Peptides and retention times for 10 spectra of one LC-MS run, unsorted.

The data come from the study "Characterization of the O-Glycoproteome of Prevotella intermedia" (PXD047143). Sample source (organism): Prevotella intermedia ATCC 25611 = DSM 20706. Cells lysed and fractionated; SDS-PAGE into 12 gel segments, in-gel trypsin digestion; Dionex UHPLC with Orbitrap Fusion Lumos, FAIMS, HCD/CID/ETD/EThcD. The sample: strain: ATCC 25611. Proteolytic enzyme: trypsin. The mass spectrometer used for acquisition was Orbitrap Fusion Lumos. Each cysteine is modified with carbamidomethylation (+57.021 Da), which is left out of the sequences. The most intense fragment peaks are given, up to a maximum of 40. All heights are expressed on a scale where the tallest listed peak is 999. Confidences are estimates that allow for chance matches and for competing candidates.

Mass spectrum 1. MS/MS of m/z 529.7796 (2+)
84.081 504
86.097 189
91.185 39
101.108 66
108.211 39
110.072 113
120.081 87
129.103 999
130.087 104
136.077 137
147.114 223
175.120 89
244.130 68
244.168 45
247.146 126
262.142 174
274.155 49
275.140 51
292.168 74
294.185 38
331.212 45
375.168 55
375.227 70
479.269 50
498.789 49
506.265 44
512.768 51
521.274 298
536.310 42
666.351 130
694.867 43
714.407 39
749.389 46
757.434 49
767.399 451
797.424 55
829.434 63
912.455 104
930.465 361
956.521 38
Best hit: KYTGSFIDK (high)
Peaks accounted for:
ion	m/z
y1	147.11
y2	262.14
y3	375.23
y6	666.35
y7	767.40
y8	930.47
b2	292.17
b7	797.42
b8	912.46
y1-18	129.10
y1-17	130.09
y2-18	244.13
y7-18	749.39
b2-18	274.16
b2-17	275.14
a1	101.11
precursor-17^2	521.27
immonium K-17	84.08
immonium L/I	86.10
immonium F	120.08
immonium Y	136.08
Elution time: 23.2 minutes

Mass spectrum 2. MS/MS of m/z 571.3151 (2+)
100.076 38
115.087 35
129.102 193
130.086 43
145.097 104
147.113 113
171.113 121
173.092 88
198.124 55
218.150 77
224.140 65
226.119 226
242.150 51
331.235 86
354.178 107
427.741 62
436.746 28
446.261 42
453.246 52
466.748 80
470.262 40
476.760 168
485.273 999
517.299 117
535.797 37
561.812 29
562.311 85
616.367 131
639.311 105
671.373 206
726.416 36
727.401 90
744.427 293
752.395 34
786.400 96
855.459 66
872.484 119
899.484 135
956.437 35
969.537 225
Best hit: ATPQQVADIAK (high)
Peaks accounted for:
ion	m/z
y1	147.11
y2	218.15
y3	331.24
y4	446.26
y5	517.30
y6	616.37
y7	744.43
y8	872.48
y8^2	436.75
y9	969.54
y9^2	485.27
y10^2	535.80
b2	173.09
y1-18	129.10
y1-17	130.09
y7-18	726.42
y7-17	727.40
y8-17	855.46
y8-18^2	427.74
y9-17^2	476.76
a2	145.10
a3	242.15
precursor-18^2	562.31
internal-VA	171.11
internal-PQ-28	198.12
internal-PQ	226.12
internal-PQQ	354.18
internal-PQQV	453.25
internal-PQQVAD	639.31
Elution time: 26.7 minutes

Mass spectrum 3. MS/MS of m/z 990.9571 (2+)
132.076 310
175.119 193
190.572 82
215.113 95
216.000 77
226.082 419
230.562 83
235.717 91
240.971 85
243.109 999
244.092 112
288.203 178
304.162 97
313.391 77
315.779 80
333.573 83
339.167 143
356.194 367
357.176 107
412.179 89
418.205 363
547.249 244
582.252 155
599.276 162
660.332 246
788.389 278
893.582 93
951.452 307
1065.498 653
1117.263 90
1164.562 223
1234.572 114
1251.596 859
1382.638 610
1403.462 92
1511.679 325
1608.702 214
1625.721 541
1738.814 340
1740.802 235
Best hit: NQLNEMSVNYQLENER (high)
Peaks accounted for:
ion	m/z
y1	175.12
y2	304.16
y3	418.21
y4	547.25
y5	660.33
y6	788.39
y7	951.45
y8	1065.50
y9	1164.56
y10	1251.60
y11	1382.64
y12	1511.68
y13	1625.72
y14	1738.81
b2	243.11
b3	356.19
b5	599.28
y10-17	1234.57
y13-17	1608.70
b2-17	226.08
b3-17	339.17
b5-17	582.25
a2	215.11
internal-NE	244.09
internal-LNE	357.18
Elution time: 36.1 minutes

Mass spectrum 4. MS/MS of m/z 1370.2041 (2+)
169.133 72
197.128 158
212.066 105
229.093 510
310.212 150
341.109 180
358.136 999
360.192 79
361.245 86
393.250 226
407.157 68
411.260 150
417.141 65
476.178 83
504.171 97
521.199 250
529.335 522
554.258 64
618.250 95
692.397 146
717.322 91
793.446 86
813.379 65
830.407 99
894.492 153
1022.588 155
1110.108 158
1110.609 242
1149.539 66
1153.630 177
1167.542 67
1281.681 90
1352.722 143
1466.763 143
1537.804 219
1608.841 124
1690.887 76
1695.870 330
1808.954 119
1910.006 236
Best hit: NNEYPVITISAANAQMKTTYPATIK (high)
Peaks accounted for:
ion	m/z
y3	361.25
y5	529.34
y6	692.40
y7	793.45
y8	894.49
y9	1022.59
y10	1153.63
y11	1281.68
y12	1352.72
y13	1466.76
y14	1537.80
y15	1608.84
y16	1695.87
y17	1808.95
y18	1910.01
y21^2	1110.11
b2	229.09
b3	358.14
b4	521.20
b5	618.25
b6	717.32
b7	830.41
b2-17	212.07
b3-17	341.11
b4-17	504.17
b7-17	813.38
internal-PV-28	169.13
internal-PV	197.13
internal-PVI	310.21
internal-YPV	360.19
internal-NEY	407.16
internal-PVIT	411.26
y21^2 13C	1110.61
Elution time: 41.0 minutes

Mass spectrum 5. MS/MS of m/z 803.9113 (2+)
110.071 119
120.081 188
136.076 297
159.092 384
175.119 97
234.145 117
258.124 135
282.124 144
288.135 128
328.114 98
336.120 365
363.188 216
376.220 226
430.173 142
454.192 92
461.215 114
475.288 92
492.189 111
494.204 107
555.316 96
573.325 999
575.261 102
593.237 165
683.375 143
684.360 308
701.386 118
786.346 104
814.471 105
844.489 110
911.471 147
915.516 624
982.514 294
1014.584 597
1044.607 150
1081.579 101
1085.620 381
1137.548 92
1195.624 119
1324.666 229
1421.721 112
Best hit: YGDWAVTIQPLTDK (high)
Peaks accounted for:
ion	m/z
y3	363.19
y5	573.33
y6	701.39
y7	814.47
y8	915.52
y9	1014.58
y10	1085.62
b3	336.12
b5	593.24
y5-18	555.32
y6-18	683.38
y6-17	684.36
internal-WA	258.12
internal-GDWA	430.17
immonium Y	136.08
immonium W	159.09
Elution time: 45.6 minutes

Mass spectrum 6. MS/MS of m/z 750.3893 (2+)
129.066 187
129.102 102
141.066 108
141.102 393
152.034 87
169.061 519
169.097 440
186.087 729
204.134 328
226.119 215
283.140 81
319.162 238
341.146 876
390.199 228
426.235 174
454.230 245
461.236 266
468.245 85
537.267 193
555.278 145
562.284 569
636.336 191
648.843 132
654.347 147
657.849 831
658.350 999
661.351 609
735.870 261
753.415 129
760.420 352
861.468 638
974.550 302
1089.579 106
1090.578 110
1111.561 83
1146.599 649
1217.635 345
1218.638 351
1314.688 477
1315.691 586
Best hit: GQPAGDLTVVTAADGK (high)
Peaks accounted for:
ion	m/z
y2	204.13
y3	319.16
y4	390.20
y5	461.24
y6	562.28
y7	661.35
y8	760.42
y9	861.47
y10	974.55
y11	1089.58
y12	1146.60
y13	1217.64
y14	1314.69
y14^2	657.85
b2	186.09
b3	283.14
y1-18	129.10
y14-18^2	648.84
b2-17	169.06
internal-AG	129.07
internal-PA-28	141.10
internal-PA	169.10
internal-QP	226.12
internal-PAGD	341.15
internal-PAGDL	454.23
internal-PAGDLT	555.28
y14^2 13C	658.35
y11 13C	1090.58
y13 13C	1218.64
y14 13C	1315.69
Elution time: 32.0 minutes

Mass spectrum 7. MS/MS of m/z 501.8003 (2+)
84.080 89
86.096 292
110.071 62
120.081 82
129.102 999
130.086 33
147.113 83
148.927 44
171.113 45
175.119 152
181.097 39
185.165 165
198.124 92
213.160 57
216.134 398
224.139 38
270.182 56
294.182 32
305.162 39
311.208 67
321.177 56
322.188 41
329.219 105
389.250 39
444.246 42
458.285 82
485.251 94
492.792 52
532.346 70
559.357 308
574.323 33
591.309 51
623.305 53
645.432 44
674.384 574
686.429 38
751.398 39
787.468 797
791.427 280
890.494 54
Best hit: SKIDGLTIR (high)
Peaks accounted for:
ion	m/z
y1	175.12
y3	389.25
y5	559.36
y6	674.38
y7	787.47
y8^2	458.29
b2	216.13
b3	329.22
b4	444.25
b2-18	198.12
b3-18	311.21
precursor-18^2	492.79
internal-GL	171.11
immonium K-17	84.08
immonium L/I	86.10
Probably mixed in: IVSINGVSSK (2+), giving y1 147.11, b2 213.16, y3 321.18, y6 591.31, y8 791.43, y9 890.49
Elution time: 26.2 minutes

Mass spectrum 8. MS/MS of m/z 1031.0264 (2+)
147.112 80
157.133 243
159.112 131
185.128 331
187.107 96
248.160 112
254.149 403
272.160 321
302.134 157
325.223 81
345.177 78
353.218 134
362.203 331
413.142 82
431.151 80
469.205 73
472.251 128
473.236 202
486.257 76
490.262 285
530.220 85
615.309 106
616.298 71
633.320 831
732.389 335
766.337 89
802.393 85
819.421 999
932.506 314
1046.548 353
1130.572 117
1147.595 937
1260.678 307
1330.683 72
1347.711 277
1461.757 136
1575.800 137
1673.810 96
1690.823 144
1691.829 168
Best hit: ALSVDNNSITNLTVEQNTK (high)
Peaks accounted for:
ion	m/z
y1	147.11
y2	248.16
y3	362.20
y4	490.26
y7	819.42
y8	932.51
y9	1046.55
y10	1147.60
y11	1260.68
y12	1347.71
y13	1461.76
y14	1575.80
y15	1690.82
b2	185.13
b3	272.16
b5	486.26
y3-17	345.18
y4-18	472.25
y4-17	473.24
y7-17	802.39
y10-17	1130.57
y12-17	1330.68
y15-17	1673.81
b3-18	254.15
b4-18	353.22
a2	157.13
internal-SV-28	159.11
internal-SV	187.11
internal-SVD	302.13
internal-DNNS	431.15
y15 13C	1691.83
Elution time: 39.6 minutes

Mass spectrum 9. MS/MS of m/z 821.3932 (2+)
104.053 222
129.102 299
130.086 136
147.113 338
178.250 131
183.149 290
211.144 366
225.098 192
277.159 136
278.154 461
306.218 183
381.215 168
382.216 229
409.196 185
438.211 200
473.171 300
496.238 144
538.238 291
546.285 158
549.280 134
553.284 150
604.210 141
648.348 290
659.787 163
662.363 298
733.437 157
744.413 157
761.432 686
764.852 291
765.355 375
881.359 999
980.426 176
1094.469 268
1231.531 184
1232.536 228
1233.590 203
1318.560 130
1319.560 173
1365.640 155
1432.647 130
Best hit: LPLSHNVPMDEMMK (high)
Peaks accounted for:
ion	m/z
y1	147.11
y2	278.15
y3	409.20
y4	538.24
y7	881.36
y8	980.43
y9	1094.47
y10	1231.53
y11	1318.56
y11^2	659.79
y13^2	764.85
b2	211.14
b6	662.36
b7	761.43
b7^2	381.22
b11	1233.59
y1-18	129.10
y1-17	130.09
b3-18	306.22
a2	183.15
a7	733.44
internal-SH	225.10
internal-SHNV	438.21
internal-PMDE	473.17
internal-PLSHN	549.28
internal-PMDEM	604.21
internal-PLSHNV	648.35
immonium M	104.05
y13^2 13C	765.36
y10 13C	1232.54
y11 13C	1319.56
Elution time: 34.6 minutes

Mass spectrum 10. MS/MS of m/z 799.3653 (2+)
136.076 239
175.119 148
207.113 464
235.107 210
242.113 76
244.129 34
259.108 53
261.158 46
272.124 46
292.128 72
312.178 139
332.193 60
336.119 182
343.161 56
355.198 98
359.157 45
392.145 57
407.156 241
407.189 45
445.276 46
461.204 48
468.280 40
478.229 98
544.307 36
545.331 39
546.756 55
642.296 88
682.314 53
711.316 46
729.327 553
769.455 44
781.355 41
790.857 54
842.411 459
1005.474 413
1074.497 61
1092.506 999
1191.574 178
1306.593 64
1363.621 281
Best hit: AYGDVSYLSNSEHR (high)
Peaks accounted for:
ion	m/z
y1	175.12
y2	312.18
y5	642.30
y6	729.33
y7	842.41
y8	1005.47
y9	1092.51
y9^2	546.76
y10	1191.57
y11	1306.59
y12	1363.62
y12^2	682.31
b2	235.11
b3	292.13
b4	407.16
y6-18	711.32
y9-18	1074.50
a2	207.11
precursor-17^2	790.86
internal-GDV	272.12
internal-YGD	336.12
internal-GDVS	359.16
internal-YLSN	478.23
immonium Y	136.08
Elution time: 27.3 minutes